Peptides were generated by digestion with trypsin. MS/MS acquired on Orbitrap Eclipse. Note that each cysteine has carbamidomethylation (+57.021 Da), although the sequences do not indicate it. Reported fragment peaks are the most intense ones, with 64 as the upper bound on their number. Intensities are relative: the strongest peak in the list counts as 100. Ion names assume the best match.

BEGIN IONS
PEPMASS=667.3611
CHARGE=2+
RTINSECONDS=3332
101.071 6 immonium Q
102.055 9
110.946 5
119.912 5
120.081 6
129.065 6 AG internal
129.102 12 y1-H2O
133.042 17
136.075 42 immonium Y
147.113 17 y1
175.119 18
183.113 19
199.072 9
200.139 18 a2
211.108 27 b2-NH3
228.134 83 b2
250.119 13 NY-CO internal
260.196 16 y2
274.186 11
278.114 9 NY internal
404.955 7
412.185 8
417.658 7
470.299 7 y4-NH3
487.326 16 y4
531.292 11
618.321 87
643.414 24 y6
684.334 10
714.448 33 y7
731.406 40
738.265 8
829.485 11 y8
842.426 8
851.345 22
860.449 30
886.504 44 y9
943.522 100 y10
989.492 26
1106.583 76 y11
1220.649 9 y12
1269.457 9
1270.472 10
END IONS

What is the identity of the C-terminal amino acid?
Lysine (K)

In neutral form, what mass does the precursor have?
1332.708 Da, where the mass equals 2 times (m/z − 1.00728).

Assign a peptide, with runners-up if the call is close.
* LNYGGDAGVQVLK, very strong

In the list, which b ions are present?
b2.

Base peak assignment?
Peak m/z 943.522 -> y10: the last 10 residues (GGDAGVQVLK), charge 1+.

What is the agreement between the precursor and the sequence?
Compared with the calculated m/z (667.3592), the error amounts to +2.9 ppm.